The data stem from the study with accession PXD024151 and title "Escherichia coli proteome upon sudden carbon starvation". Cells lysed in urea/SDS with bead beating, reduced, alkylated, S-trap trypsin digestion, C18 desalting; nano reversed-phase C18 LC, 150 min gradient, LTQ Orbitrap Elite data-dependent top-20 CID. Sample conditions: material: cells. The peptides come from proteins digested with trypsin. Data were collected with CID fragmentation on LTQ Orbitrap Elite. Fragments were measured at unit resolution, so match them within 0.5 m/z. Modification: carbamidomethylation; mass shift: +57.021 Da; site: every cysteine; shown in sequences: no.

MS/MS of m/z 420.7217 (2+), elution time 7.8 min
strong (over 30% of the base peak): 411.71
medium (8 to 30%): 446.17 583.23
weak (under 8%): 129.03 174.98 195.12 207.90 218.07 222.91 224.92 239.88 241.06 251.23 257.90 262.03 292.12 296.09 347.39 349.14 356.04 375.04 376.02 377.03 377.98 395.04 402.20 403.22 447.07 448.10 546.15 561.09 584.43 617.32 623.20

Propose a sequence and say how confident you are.
EQHAISR
Estimated confidence: 0.99
Other candidates: none

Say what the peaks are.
{"174.98": "y1", "239.88": "b2-18", "257.90": "b2", "262.03": "y2", "292.12": "y5^2", "356.04": "y6^2", "375.04": "y3", "376.02": "y3 M+1", "377.03": "b3-18", "395.04": "b3", "411.71": "parent-18^2", "446.17": "y4", "447.07": "y4 M+1", "448.10": "b4-18", "561.09": "b5-18", "583.23": "y5"}

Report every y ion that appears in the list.
y1, y2, y3, y4, y5 and y6.